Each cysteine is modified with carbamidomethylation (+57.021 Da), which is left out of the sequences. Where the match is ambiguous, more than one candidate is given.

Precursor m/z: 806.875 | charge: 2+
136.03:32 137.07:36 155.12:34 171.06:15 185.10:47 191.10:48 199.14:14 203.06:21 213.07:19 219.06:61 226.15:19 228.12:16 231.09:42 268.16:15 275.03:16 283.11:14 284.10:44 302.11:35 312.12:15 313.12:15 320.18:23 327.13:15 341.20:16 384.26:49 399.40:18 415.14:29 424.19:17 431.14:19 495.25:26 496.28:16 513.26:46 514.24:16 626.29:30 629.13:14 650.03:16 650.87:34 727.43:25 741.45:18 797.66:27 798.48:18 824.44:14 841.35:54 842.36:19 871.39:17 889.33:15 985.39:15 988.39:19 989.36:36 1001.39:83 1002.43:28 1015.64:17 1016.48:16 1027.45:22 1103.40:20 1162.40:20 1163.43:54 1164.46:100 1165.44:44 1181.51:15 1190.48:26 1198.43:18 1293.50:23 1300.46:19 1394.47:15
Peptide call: FATEYCNTIEGTAK[+8.0142], probability 99%
PTMs: a heavy SILAC label on K14
Elemental formula: C63[13C]6H105N15[15N]2O25S
Monoisotopic mass: 1611.7330 Da
Explained intensity: 52%
Backbone bonds with an ion: 12 of 13
Protein match: Dynamin-1-like protein (DNM1L, O00429)
Position in protein: 340-353
Species: Homo sapiens
Precursor neutral mass: 1611.735 Da
Order not shown by the fragments: F1-A2
Fragment matches: 136.03 -> imm(Y), 137.07 -> y1-H2O, 155.12 -> y1, 191.10 -> a2, 219.06 -> b2, 226.15 -> y2, 302.11 -> b3-H2O, 320.18 -> b3, 327.13 -> y3, 384.26 -> y4, 431.14 -> b4-H2O, 495.25 -> y5-H2O, 513.26 -> y5, 514.24 -> y5 M+1, 626.29 -> y6, 727.43 -> y7, 797.66 -> precursor-H2O²⁺, 841.35 -> y8, 842.36 -> y8 M+1, 1001.39 -> y9, 1002.43 -> y9 M+1, 1164.46 -> y10, 1165.44 -> y10 M+1, 1293.50 -> y11, 1394.47 -> y12

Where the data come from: The sample analysed here came from Homo sapiens. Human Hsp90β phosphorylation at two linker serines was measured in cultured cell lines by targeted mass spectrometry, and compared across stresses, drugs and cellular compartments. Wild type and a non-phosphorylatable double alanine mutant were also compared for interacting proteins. The instrument used was Orbitrap Fusion. MS2 resolution: low (0.5 m/z tolerance).